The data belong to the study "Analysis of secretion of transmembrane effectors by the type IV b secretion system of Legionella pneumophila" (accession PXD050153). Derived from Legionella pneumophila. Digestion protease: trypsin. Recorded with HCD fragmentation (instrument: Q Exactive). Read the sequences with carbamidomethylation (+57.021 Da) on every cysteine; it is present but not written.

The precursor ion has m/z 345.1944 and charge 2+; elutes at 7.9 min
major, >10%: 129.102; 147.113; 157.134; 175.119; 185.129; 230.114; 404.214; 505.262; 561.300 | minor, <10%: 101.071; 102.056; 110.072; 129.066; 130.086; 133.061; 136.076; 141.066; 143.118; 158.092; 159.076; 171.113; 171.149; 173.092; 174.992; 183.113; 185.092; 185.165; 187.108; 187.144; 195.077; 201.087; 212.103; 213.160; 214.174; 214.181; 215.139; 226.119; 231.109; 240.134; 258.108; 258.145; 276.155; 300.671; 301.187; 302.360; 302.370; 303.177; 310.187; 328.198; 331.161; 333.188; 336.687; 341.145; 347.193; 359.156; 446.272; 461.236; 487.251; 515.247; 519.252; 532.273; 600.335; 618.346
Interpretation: AITGAEK
P(correct): 0.99
Mods: none
Precursor mass error: -1.9 ppm
Explained intensity: 70%
Backbone bonds with an ion: 6 of 6
Protein's organism: Legionella pneumophila
Peak assignments: 157.134 a2; 505.262 y5; 129.102 y1-H2O; 185.129 b2; 404.214 y4; 230.114 int. TGA; 147.113 y1; 258.145 y2-H2O; 276.155 y2; 359.156 int. TGAE; 347.193 y3; 159.076 int. TG; 130.086 y1-NH3; 487.251 y5-H2O; 201.087 int. AE; 618.346 y6; 129.066 int. GA; 215.139 int. IT; 600.335 y6-H2O; 141.066 int. TG-H2O; 212.103 int. TGA-H2O; 102.056 imm(E); 258.108 int. GAE; 173.092 int. AE-CO; 187.144 int. IT-CO; 101.071 int. GA-CO; 300.671 y6-H2O++